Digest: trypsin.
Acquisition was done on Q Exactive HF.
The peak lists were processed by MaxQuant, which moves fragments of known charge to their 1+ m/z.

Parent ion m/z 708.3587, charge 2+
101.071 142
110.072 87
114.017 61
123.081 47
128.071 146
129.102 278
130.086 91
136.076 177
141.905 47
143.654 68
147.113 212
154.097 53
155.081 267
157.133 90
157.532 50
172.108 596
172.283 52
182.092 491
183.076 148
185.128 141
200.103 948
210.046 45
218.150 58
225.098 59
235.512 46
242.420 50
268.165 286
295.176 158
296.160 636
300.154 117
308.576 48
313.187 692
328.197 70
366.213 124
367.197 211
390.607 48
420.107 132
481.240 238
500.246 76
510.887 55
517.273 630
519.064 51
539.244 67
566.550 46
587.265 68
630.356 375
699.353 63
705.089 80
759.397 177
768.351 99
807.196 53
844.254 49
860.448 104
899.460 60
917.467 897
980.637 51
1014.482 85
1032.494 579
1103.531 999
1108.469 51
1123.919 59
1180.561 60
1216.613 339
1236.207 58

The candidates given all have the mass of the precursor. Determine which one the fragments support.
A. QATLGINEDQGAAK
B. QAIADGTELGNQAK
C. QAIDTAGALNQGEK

Choice B (QAIADGTELGNQAK). Matched b and y ions stand at 4 for A, 12 for B and 6 for C.

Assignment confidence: 99%
Ions assigned:
- 1103.531: y11
- 200.103: b2
- 917.467: y9
- 313.187: b3
- 296.160: b3-NH3
- 517.273: y5
- 172.108: a2
- 1032.494: y10
- 182.092: b2-H2O
- 630.356: y6
- 1216.613: y12
- 129.102: y1-H2O
- 481.240: b5-H2O
- 147.113: y1
- 367.197: b4-NH3
- 759.397: y7
- 295.176: b3-H2O
- 183.076: b2-NH3
- 101.071: a1
- 185.128: AI internal
- 366.213: b4-H2O
- 300.154: IAD internal
- 860.448: y8
- 768.351: b8-H2O
- 130.086: y1-NH3
- 157.133: AI-CO internal
- 1014.482: y10-H2O
- 500.246: y5-NH3
- 328.197: y3-H2O
- 539.244: b6-NH3
- 699.353: p-H2O++
- 1180.561: b12-H2O
- 218.150: y2